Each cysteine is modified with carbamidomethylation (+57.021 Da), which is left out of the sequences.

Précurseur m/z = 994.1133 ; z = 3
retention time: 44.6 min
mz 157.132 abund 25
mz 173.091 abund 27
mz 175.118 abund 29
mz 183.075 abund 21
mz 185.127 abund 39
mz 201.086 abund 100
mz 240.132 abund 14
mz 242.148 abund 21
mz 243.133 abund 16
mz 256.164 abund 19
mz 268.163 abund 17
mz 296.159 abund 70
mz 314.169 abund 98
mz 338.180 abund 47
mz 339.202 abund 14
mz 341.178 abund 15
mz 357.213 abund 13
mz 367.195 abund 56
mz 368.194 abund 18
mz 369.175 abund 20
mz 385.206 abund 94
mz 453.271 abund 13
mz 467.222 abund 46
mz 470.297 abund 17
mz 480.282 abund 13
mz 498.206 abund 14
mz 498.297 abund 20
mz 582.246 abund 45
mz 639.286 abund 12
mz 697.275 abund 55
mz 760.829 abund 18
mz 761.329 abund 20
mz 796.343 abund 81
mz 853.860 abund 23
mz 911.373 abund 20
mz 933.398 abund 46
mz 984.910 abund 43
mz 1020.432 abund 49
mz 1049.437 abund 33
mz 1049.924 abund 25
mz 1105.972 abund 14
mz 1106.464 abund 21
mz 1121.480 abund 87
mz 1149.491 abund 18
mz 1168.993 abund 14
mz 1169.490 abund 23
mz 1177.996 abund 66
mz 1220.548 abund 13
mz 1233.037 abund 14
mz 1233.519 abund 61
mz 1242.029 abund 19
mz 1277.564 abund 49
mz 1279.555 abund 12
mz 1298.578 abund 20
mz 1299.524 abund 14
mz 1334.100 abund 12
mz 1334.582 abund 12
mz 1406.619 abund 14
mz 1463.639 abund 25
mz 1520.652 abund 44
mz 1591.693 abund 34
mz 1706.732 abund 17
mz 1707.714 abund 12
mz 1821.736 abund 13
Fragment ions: 175.118 y1 | 338.180 y2 | 467.222 y3 | 582.246 y4 | 697.275 y5 | 796.343 y6 | 933.398 y7 | 1020.432 y8 | 1121.480 y9 | 1220.548 y10 | 1277.564 y11 | 639.286 y11++ | 1406.619 y12 | 1463.639 y13 | 1520.652 y14 | 760.829 y14++ | 1591.693 y15 | 1706.732 y16 | 853.860 y16++ | 1821.736 y17 | 911.373 y17++ | 984.910 y18++ | 1049.437 y19++ | 1105.972 y20++ | 1149.491 y21++ | 1177.996 y22++ | 1242.029 y23++ | 1298.578 y24++ | 1334.100 y25++ | 201.086 b2 | 314.169 b3 | 385.206 b4 | 1168.993 y22-H2O++ | 1169.490 y22-NH3++ | 1233.519 y23-NH3++ | 183.075 b2-H2O | 296.159 b3-H2O | 367.195 b4-H2O | 480.282 b5-H2O | 173.091 a2 | 357.213 a4 | 157.132 internal AL-CO | 185.127 internal AL | 242.148 internal LQ | 243.133 internal LE | 256.164 internal ALA | 761.329 y14++ isotope | 1106.464 y20++ isotope
Likeliest peptide: EALALQGSLEFDDAGGEGVTSHVDDEYR
Match probability: 99%
Monoisotopic mass: 2979.3370 Da; Mass error: -6.3 ppm; Source protein: U3 small nucleolar ribonucleoprotein protein IMP4 (IMP4, Q96G21); Protein positions: 49-76

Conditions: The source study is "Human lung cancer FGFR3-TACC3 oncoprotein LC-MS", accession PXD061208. The sample was sourced from Homo sapiens. The digesting enzyme was trypsin. MS2 spectra: HCD, acquired on Orbitrap Exploris 480.